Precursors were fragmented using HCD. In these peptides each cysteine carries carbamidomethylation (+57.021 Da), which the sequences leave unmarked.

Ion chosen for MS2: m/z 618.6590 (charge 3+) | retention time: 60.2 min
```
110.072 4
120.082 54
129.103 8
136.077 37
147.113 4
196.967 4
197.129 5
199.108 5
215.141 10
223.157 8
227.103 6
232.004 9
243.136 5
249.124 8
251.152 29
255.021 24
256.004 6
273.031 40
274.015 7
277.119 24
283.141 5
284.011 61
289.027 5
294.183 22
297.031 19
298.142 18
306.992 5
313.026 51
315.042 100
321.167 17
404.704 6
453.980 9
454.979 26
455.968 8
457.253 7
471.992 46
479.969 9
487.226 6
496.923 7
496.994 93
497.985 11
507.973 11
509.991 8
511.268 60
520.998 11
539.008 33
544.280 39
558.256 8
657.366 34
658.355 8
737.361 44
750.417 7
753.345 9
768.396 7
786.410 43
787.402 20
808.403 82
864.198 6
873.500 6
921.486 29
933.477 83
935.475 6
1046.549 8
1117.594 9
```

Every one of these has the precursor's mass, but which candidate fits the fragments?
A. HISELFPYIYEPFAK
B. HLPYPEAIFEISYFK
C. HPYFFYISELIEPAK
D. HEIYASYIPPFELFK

Choice B, HLPYPEAIFEISYFK. How many b and y ions does each candidate match? 2 for A, 15 for B, 1 for C and 2 for D.

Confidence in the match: high, 99%
Peak identities: 147.113 = y1, 294.183 = y2, 457.253 = y3, 544.280 = y4, 657.366 = y5, 786.410 = y6, 933.477 = y7, 1046.549 = y8, 1117.594 = y9, 251.152 = b2, 511.268 = b4, 737.361 = b6, 808.403 = b7, 404.704 = b7 2+, 921.486 = b8, 129.103 = y1-H2O, 768.396 = y6-H2O, 223.157 = a2, 199.108 = int PE-CO, 215.141 = int EI-CO, 227.103 = int PE, 243.136 = int EI, 249.124 = int FE-CO, 277.119 = int FE, 298.142 = int PEA, 558.256 = int PYPEA, 110.072 = Imm-H, 120.082 = Imm-F, 136.077 = Imm-Y